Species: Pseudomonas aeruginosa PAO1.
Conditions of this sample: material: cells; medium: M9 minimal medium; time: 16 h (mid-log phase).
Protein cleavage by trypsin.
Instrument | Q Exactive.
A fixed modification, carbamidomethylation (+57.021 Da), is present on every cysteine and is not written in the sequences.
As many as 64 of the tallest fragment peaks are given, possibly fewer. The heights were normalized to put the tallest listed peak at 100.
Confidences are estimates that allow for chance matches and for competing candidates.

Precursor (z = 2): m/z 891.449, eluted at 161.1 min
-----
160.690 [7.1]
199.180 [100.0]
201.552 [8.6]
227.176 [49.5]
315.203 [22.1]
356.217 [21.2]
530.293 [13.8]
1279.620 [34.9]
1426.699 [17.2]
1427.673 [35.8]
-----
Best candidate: LIEFGDTDTLFTNPAK (90%)
PTMs: none
Elemental formula: C81H124N18O27
Calculated monoisotopic mass: 1780.8883 Da
Explained intensity: 78%
Taxon: Pseudomonas aeruginosa
Neutral mass: 1780.883 Da
Order taken from the database: G5-F11, T12-N13, P14-K16
Peak labels: 199.180 -> a2, 227.176 -> b2, 315.203 -> y3, 356.217 -> b3, 530.293 -> y5, 1279.620 -> y12